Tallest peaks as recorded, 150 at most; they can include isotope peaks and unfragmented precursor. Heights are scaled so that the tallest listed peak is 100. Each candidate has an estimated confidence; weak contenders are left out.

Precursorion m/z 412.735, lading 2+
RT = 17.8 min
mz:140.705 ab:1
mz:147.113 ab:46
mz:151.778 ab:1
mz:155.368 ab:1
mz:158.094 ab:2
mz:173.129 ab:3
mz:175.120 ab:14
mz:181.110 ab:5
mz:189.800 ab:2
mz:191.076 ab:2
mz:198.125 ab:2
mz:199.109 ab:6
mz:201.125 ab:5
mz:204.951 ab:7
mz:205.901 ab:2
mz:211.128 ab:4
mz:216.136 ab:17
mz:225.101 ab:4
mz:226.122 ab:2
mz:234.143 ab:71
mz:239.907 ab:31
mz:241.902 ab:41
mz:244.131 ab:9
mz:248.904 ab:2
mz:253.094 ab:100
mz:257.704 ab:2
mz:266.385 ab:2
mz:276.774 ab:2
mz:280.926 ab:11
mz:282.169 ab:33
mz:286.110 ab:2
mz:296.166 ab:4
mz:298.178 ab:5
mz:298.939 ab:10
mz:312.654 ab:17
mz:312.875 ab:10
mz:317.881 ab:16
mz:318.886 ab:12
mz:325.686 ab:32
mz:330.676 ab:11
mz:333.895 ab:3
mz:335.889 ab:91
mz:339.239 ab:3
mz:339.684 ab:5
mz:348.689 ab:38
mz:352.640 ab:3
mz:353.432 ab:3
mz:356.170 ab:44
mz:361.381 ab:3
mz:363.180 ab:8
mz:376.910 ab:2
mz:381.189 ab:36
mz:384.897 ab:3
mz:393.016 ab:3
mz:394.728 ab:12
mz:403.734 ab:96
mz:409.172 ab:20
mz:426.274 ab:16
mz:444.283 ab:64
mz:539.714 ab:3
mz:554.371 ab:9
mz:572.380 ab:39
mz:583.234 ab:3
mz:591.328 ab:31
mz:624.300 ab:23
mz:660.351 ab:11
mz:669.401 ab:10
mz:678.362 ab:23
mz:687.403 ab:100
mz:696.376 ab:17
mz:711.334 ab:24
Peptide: HDKPLSK (high, 98%)
Modifications: none
Calculated monoisotopic mass: 823.4552 Da
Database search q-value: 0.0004
Observed mass: 823.455 Da
Residues whose order the peaks leave open: P4-L5
Explained peaks:
  147.11 y1
  234.14 y2
  444.28 y4
  572.38 y5
  687.40 y6
  253.09 b2
  381.19 b3
  591.33 b5
  296.17 b5++
  678.36 b6
  339.68 b6++
  216.14 y2-H2O
  426.27 y4-H2O
  554.37 y5-H2O
  669.40 y6-H2O
  363.18 b3-H2O
  660.35 b6-H2O
  330.68 b6-H2O++
  225.10 a2
  403.73 p-H2O++
  173.13 int LS-CO
  201.13 int LS
  244.13 int DK
  298.18 int PLS
  339.24 int KPL

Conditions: Sample organism: Arabidopsis thaliana. Cleaved with trypsin.